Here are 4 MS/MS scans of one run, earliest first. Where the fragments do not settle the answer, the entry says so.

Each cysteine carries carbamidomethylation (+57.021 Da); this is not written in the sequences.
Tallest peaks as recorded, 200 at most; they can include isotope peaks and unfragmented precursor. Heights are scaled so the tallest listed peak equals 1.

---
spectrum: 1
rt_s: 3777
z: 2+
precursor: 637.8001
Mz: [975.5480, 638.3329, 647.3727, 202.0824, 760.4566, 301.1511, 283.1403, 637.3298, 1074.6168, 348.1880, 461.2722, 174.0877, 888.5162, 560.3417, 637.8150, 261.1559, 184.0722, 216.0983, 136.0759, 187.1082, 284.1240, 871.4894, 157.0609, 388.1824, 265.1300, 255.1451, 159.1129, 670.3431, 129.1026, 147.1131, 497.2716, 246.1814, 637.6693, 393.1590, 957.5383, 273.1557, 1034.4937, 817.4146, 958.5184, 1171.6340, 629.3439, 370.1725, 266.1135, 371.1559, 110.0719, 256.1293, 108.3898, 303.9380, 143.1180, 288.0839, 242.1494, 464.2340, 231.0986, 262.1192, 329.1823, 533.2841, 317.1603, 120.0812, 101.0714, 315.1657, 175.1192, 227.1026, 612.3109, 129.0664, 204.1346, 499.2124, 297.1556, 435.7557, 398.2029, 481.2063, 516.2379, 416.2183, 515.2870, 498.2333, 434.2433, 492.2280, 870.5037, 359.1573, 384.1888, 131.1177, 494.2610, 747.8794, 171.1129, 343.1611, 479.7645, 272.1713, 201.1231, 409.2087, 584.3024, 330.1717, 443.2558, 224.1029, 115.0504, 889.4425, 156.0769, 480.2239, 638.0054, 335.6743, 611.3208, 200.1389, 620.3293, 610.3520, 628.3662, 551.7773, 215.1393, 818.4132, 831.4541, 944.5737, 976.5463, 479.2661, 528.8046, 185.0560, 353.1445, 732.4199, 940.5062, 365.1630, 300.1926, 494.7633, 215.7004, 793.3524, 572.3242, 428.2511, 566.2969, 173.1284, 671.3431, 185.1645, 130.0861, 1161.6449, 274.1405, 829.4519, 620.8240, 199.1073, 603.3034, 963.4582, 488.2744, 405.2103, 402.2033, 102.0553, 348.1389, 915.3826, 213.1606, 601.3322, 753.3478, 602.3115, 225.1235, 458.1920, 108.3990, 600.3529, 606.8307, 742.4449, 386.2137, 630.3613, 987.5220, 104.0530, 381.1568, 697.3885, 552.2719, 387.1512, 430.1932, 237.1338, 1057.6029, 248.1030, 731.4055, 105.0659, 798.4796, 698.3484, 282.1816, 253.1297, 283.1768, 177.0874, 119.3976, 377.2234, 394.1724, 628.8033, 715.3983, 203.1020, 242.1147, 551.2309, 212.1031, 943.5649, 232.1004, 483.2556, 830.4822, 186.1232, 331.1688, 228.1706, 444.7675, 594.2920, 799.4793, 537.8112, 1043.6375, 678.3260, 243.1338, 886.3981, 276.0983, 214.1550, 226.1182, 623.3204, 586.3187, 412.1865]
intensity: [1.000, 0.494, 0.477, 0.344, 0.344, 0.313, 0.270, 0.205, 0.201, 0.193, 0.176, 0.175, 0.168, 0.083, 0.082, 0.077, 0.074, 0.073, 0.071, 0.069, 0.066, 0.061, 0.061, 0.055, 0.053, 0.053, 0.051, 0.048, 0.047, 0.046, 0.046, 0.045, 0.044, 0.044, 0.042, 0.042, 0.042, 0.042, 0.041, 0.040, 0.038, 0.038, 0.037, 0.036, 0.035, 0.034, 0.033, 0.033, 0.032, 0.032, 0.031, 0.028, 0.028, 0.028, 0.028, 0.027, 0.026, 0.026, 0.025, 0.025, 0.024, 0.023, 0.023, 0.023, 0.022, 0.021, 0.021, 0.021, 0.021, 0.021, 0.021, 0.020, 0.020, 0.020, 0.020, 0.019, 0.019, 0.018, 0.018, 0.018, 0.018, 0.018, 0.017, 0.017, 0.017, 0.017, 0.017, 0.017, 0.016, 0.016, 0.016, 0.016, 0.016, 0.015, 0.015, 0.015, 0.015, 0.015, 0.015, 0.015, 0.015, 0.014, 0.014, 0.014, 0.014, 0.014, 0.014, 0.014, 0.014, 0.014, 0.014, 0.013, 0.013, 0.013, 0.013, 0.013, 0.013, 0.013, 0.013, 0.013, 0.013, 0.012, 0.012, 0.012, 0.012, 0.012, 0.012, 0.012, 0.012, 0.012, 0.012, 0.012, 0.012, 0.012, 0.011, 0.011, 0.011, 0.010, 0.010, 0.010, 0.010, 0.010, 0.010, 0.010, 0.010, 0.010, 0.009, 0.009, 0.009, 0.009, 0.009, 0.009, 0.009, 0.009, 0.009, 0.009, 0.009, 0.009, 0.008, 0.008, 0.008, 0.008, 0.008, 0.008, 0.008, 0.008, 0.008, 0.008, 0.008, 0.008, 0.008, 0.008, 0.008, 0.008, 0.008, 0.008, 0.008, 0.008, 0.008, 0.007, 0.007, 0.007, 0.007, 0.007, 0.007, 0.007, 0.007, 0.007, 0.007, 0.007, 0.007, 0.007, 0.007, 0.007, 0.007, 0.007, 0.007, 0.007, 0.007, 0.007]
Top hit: GN[Deamidated]DVAFHFNPR
Match probability: 0.80
Alternatives: none in contention
Interpreted peaks: y1 175.1192, y2 272.1713, y3 386.2137, y4 533.2841, y5 670.3431, y5^2 335.6743, y6 817.4146, y6^2 409.2087, y8 987.5220, y8^2 494.2610, y9^2 551.7773, b3 288.0839, b4 387.1512, b5 458.1920, y2-NH3 255.1451, a4 359.1573, a5 430.1932, precursor-H2O^2 628.8033, imm(H) 110.0719, imm(F) 120.0812, y8^2+i 494.7633, y5+i 671.3431, y6+i 818.4132

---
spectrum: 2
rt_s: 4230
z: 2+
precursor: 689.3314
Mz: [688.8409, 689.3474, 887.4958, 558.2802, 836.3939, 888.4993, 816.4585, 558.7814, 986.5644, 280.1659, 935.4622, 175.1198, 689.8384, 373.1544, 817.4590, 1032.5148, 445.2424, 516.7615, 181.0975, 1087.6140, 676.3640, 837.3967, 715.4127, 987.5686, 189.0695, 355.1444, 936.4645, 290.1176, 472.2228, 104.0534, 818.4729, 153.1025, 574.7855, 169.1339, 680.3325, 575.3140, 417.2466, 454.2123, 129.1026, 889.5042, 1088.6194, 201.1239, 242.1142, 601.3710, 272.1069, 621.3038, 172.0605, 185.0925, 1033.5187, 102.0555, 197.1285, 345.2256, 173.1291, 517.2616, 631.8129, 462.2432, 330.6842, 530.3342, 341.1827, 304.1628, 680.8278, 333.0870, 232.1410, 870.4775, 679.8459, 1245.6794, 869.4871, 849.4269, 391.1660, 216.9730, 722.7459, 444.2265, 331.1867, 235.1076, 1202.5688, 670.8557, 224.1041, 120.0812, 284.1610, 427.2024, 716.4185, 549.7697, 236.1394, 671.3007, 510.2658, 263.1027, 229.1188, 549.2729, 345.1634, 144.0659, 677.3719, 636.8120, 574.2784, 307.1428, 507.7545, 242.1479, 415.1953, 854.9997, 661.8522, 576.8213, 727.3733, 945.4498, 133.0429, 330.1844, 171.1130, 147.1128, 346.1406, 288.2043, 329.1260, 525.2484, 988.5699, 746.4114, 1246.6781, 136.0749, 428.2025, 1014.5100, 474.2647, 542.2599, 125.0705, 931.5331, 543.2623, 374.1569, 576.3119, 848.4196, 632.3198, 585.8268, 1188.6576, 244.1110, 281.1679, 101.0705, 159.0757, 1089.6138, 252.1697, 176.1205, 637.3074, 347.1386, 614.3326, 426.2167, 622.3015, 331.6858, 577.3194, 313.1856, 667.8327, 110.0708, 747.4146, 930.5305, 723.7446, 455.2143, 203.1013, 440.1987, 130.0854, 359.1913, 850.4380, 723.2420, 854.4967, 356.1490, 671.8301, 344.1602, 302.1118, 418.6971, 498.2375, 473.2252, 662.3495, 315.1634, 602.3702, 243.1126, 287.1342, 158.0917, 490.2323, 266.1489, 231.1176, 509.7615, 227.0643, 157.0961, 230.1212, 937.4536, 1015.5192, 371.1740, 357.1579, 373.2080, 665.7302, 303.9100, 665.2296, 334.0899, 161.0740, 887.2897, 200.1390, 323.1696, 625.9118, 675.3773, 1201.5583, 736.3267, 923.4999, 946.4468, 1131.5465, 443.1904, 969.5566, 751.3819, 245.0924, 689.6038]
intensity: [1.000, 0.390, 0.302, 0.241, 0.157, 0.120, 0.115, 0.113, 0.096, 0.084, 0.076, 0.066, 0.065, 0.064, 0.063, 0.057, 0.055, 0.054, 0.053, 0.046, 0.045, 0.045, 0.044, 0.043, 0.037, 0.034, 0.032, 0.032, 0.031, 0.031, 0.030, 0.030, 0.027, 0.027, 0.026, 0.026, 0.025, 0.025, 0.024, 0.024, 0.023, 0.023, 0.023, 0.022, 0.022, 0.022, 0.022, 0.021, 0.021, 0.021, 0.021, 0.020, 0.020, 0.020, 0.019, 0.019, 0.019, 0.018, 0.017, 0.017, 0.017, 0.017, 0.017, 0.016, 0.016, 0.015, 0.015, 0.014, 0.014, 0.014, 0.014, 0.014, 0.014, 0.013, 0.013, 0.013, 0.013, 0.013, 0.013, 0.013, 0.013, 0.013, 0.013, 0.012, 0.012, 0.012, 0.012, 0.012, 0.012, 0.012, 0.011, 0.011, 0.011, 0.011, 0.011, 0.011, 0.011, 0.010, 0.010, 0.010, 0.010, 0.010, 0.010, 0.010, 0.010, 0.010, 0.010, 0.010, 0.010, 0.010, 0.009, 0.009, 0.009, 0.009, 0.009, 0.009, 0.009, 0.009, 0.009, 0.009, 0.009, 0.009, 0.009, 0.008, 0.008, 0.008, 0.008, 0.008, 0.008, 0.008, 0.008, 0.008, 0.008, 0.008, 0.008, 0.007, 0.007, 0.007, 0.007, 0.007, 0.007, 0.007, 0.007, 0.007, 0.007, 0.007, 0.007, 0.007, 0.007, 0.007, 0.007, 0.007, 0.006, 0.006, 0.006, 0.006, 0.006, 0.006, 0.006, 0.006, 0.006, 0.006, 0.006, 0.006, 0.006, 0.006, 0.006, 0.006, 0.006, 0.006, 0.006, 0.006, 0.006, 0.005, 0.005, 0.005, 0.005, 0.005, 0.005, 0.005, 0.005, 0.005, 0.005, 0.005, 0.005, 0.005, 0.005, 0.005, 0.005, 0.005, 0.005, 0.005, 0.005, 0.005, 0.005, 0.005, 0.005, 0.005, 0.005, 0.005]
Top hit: DFT[Dehydrated]PVCTTELGR
Match probability: 0.90
Alternatives: none in contention
Interpreted peaks: y1 175.1198, y2 232.1410, y3 345.2256, y4 474.2647, y5 575.3140, y6 676.3640, y7 836.3939, y7^2 418.6971, y8 935.4622, y9 1032.5148, y9^2 516.7615, y10^2 558.2802, y11^2 631.8129, b2 263.1027, b3 346.1406, b4 443.1904, b5 542.2599, y1-NH3 158.0917, y9-H2O 1014.5100, y9-H2O^2 507.7545, y10-H2O^2 549.2729, y10-NH3^2 549.7697, b2-H2O 245.0924, a2 235.1076, a4 415.1953, int. T[Dehydrated]PV 280.1659, int. PVC 357.1579, int. T[Dehydrated]PVC 440.1987, imm(E) 102.0555, imm(F) 120.0812, imm(C(cam)) 133.0429, int. T[Dehydrated]PV+i 281.1679, y9^2+i 517.2616, y10^2+i 558.7814, y5+i 576.3119, y11^2+i 632.3198, y6+i 677.3719, y7+i 837.3967, y8+i 936.4645, y9-H2O+i 1015.5192, y9+i 1033.5187

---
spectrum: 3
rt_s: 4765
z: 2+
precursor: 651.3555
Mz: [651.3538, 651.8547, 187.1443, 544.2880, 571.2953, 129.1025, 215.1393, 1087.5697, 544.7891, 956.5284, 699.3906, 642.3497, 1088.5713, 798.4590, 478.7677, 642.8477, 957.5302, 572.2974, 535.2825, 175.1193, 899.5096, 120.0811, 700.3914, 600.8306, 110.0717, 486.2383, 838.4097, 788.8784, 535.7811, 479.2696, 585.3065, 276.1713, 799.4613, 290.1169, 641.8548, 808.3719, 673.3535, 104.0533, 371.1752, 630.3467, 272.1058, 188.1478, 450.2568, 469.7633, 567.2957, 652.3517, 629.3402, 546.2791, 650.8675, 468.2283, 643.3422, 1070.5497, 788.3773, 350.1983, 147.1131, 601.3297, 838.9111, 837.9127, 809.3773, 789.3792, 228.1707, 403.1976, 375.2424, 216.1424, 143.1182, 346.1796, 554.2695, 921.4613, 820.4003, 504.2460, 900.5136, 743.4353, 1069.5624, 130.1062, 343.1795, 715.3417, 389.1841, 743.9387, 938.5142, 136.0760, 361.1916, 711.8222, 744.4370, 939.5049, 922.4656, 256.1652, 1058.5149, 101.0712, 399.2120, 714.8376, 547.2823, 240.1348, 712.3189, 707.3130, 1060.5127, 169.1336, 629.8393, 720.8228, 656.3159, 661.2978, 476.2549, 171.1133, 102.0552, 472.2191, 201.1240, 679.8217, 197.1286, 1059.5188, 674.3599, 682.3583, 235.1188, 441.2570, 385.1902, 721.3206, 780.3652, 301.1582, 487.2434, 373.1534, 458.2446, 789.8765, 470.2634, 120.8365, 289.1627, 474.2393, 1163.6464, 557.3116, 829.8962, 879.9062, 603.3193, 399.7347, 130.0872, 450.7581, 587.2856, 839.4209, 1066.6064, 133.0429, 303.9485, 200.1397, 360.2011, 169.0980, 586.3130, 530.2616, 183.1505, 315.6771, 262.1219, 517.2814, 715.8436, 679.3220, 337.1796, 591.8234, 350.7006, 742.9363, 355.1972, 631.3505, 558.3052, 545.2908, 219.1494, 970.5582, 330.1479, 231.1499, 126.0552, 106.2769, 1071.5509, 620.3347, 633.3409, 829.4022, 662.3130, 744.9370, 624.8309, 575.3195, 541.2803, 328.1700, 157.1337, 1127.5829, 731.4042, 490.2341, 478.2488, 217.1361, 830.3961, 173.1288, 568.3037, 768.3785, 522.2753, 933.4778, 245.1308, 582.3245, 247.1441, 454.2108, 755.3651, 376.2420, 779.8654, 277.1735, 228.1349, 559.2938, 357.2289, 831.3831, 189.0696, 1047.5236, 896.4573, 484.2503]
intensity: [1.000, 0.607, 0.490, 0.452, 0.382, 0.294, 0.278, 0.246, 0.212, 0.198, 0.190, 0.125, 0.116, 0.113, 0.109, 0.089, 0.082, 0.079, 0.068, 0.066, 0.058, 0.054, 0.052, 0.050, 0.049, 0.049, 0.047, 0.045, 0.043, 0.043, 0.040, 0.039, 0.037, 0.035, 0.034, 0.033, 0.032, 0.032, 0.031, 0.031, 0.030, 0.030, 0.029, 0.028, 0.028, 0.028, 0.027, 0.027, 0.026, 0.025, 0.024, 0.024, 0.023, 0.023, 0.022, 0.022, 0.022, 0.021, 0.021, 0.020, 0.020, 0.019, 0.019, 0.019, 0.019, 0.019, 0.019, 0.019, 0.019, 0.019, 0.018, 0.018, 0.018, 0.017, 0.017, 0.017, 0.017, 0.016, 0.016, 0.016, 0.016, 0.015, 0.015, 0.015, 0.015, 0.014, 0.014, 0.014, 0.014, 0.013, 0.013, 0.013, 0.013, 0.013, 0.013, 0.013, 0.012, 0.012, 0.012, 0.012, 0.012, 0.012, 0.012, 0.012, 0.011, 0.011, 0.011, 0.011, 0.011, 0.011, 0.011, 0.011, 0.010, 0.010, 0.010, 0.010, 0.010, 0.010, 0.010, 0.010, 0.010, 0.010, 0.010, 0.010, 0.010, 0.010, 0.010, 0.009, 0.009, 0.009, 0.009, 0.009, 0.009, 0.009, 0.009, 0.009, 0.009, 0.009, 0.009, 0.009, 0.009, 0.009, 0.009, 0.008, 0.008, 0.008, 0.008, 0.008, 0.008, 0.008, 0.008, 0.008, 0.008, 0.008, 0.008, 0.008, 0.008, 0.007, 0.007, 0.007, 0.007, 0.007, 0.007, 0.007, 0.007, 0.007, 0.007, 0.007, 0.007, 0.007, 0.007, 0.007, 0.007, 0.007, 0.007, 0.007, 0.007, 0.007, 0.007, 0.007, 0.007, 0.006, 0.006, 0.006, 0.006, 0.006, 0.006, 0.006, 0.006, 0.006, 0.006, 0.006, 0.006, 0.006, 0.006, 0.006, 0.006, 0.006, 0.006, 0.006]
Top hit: TIMGTVKPNANR
Match probability: 0.99
Alternatives: none in contention
Protein: Galectin-3 (Lgals3, P16110); Specificity: one end was not made by the enzyme
Interpreted peaks: y1 175.1193, y2 289.1627, y3 360.2011, y4 474.2393, y5 571.2953, y6 699.3906, y6^2 350.1983, y7 798.4590, y7^2 399.7347, y8 899.5096, y8^2 450.2568, y9 956.5284, y9^2 478.7677, y10 1087.5697, y10^2 544.2880, y11^2 600.8306, b2 215.1393, b3 346.1796, b4 403.1976, b5 504.2460, b6 603.3193, b11 1127.5829, y5-NH3 554.2695, y6-NH3 682.3583, y9-H2O 938.5142, y9-NH3 939.5049, y9-H2O^2 469.7633, y10-H2O 1069.5624, y10-NH3 1070.5497, y10-H2O^2 535.2825, y11-H2O^2 591.8234, b2-H2O 197.1286, b3-H2O 328.1700, b4-H2O 385.1902, b5-H2O 486.2383, b6-H2O 585.3065, a2 187.1443, a5 476.2549, a6 575.3195, precursor-H2O^2 642.3497, precursor^2 651.3538, int. TV-CO 173.1288, int. MG 189.0696, int. TV 201.1240, int. IM-CO 217.1361, int. VK 228.1707, int. IM 245.1308, int. MGT-H2O 272.1058, int. MGT 290.1169, int. MGTV 389.1841, imm(M) 104.0533, a2+i 188.1478, b2+i 216.1424, y6^2+i 350.7006, y8^2+i 450.7581, y9-H2O^2+i 470.2634, y9^2+i 479.2696, b5-H2O+i 487.2434, y10-H2O^2+i 535.7811, y10^2+i 544.7891, y10^2+2i 545.2908, y5+i 572.2974, b6-H2O+i 586.3130, y11^2+i 601.3297, precursor-H2O^2+i 642.8477, precursor^2+i 651.8547, precursor^2+2i 652.3517, y6+i 700.3914, y7+i 799.4613, y8+i 900.5136, y9+i 957.5302, y10-NH3+i 1071.5509, y10+i 1088.5713

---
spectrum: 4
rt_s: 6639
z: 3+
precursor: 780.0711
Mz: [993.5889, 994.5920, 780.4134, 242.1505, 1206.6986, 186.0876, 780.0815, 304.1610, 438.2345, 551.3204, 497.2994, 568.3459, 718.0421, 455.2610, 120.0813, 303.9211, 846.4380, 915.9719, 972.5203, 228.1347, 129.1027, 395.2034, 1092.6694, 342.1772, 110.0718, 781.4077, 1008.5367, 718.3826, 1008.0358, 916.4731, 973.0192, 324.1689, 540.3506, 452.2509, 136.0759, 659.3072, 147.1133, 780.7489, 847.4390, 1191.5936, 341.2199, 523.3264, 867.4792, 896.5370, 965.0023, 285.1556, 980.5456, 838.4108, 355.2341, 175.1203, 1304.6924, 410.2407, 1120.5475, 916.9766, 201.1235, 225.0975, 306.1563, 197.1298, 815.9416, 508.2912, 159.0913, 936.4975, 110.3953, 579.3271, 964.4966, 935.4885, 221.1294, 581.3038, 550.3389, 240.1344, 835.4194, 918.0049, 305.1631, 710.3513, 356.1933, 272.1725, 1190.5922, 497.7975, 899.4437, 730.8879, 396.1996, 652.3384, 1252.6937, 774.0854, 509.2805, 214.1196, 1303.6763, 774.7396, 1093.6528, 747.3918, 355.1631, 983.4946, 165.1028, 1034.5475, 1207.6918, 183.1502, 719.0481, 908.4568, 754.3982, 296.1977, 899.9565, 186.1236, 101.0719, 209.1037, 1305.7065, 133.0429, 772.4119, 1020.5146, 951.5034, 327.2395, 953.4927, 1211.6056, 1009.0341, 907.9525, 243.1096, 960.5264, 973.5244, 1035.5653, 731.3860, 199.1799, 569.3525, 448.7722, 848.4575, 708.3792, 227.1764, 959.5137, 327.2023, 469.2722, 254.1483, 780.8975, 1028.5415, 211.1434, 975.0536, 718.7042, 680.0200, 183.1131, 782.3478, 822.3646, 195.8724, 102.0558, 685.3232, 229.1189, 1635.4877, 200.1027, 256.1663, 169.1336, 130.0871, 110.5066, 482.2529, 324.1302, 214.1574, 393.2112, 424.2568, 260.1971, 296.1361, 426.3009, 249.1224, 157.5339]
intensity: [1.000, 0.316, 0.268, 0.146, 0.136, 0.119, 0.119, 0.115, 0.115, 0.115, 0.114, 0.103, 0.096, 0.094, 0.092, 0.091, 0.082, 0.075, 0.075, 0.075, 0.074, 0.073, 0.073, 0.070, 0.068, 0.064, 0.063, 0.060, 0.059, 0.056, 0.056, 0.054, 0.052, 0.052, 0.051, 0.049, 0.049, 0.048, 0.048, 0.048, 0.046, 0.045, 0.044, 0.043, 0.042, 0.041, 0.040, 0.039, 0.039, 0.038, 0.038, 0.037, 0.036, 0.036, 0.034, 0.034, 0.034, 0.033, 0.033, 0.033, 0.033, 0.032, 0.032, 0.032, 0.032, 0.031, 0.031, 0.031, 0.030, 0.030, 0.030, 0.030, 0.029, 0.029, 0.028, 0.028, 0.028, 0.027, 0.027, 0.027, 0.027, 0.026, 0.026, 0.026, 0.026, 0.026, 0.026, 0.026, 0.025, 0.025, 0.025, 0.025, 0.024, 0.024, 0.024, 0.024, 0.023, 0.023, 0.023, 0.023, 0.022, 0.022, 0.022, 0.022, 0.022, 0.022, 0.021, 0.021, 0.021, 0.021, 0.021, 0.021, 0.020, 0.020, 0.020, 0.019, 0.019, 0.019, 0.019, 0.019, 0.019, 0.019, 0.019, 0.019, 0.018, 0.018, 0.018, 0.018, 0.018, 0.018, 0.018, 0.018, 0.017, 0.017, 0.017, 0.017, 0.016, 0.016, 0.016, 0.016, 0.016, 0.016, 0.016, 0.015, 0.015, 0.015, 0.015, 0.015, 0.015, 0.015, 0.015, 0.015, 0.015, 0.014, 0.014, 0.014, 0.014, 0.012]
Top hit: unassigned

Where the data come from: The sample material stems from Mus musculus. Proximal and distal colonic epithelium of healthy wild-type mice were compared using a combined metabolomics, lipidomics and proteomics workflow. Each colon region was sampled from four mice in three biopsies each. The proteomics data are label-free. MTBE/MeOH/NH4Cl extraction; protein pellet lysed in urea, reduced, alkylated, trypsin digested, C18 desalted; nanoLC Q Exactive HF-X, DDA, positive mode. Recorded for this sample: genotype: wild type; health: healthy. Cleavage enzyme: trypsin. Instrument: Q Exactive HF-X, HCD.